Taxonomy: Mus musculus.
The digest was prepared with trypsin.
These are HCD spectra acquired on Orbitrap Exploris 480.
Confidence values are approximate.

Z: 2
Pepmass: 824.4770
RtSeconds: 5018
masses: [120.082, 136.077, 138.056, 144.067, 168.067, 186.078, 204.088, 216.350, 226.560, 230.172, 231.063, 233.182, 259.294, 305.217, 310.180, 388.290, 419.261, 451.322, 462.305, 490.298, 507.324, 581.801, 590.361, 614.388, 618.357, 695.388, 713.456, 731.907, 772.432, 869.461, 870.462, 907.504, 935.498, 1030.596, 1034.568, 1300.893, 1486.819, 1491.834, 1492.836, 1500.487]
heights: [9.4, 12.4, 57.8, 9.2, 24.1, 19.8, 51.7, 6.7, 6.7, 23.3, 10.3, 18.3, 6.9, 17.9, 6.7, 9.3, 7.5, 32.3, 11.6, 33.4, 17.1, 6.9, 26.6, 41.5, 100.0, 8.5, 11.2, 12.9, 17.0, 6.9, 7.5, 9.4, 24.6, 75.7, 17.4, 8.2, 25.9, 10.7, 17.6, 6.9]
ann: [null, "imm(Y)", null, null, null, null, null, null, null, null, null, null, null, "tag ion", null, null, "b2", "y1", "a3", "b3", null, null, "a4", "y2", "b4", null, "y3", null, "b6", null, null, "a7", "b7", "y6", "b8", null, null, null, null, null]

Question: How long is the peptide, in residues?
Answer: 10 residues in total.

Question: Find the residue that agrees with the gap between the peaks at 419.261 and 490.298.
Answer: The residue mass of alanine (A) is 71.037, which matches the gap of 71.037.

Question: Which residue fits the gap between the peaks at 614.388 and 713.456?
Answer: Delta = 99.068; match: valine (V) (residue mass 99.068).

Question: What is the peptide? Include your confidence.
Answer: (+304.21)-GGAQPGYVYK(+304.21)
Confidence: 99%

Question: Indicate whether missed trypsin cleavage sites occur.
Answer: It has none.

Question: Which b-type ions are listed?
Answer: b2, b3, b4, b6, b7 and b8.

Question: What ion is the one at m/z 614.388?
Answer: m/z 614.388 is y2: the last 2 residues (YK), charge 1+.

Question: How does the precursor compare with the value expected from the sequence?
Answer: The error is +7.1 ppm relative to the theoretical m/z of 824.4711.